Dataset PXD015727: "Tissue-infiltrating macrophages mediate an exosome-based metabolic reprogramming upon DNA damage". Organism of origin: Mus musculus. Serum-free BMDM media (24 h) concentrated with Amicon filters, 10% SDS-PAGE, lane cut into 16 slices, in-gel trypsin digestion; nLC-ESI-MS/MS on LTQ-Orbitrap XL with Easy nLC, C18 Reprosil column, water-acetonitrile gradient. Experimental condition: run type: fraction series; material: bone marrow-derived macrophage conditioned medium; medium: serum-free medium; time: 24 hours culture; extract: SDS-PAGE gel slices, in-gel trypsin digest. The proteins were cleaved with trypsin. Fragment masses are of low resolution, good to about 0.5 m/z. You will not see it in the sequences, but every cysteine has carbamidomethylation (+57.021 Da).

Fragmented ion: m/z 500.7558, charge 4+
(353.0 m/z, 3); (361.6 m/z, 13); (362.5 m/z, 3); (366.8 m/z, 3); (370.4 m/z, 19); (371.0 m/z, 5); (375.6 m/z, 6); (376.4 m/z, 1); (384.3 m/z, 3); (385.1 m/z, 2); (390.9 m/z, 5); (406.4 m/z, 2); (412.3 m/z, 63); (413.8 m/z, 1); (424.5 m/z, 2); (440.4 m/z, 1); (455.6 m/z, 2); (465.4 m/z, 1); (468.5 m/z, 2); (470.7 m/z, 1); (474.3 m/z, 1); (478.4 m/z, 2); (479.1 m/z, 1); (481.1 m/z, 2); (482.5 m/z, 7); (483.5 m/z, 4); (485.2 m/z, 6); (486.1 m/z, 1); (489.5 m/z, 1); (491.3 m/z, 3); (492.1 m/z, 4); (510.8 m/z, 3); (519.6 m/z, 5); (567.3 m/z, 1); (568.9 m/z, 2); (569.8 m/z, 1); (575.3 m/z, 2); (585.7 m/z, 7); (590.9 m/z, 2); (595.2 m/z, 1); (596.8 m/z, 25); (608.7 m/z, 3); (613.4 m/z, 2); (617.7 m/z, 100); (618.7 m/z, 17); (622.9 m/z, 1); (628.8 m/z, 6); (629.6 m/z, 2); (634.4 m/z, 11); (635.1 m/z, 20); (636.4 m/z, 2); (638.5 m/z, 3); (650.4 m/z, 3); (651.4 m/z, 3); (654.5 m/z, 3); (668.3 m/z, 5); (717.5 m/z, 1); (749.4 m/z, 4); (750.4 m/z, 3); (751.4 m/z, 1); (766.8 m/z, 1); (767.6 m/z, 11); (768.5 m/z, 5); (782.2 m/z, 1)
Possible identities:
#1 VNSHESIPVQM(ox)M(ox)FLHAK, confident, 98%
Elemental formula: C87H138N24O26S2 | Theoretical neutral mass: 1998.9656 Da | Explained intensity: 42% | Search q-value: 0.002 | Protein match: Plasminogen activator inhibitor 2, macrophage (Serpinb2, P12388) | Residues: 224-240 | Protein's organism: Mus musculus | Precursor neutral mass: 1998.994 Da | Stretches of unproven order: N2-I7, V9-K17
Fragment matches:
ion	m/z
y9(2+)	568.9
y10(2+)	617.7
y10(3+)	412.3
y16(3+)	634.4
b7-H2O	749.4